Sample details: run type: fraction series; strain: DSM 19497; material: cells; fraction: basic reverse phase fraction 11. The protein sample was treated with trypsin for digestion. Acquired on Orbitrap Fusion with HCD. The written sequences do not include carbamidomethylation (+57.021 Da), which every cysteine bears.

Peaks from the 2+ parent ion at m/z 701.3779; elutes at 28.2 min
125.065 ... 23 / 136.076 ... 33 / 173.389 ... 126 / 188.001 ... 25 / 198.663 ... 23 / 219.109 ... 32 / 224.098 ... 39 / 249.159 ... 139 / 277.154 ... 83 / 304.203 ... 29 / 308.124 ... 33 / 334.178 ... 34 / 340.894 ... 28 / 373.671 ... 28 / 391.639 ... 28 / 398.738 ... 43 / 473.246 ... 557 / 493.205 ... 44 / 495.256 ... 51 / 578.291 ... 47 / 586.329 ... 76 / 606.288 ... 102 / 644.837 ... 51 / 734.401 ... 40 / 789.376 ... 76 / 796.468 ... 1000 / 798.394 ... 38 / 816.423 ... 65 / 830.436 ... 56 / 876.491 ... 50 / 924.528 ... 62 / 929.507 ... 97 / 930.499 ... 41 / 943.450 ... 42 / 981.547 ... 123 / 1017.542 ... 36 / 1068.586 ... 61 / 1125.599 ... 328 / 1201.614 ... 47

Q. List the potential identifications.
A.
  IYGSGQPLLPGGSR, confident, 99%

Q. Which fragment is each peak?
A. 136.076: imm Y, 249.159: a(2), 277.154: b(2), 308.124: YGS internal, 334.178: b(3), 398.738: y(8) 2+, 473.246: y(5), 578.291: a(6), 586.329: y(6), 606.288: b(6), 644.837: y(13) 2+, 796.468: y(8), 816.423: b(8), 924.528: y(9), 929.507: b(9), 981.547: y(10), 1068.586: y(11), 1125.599: y(12)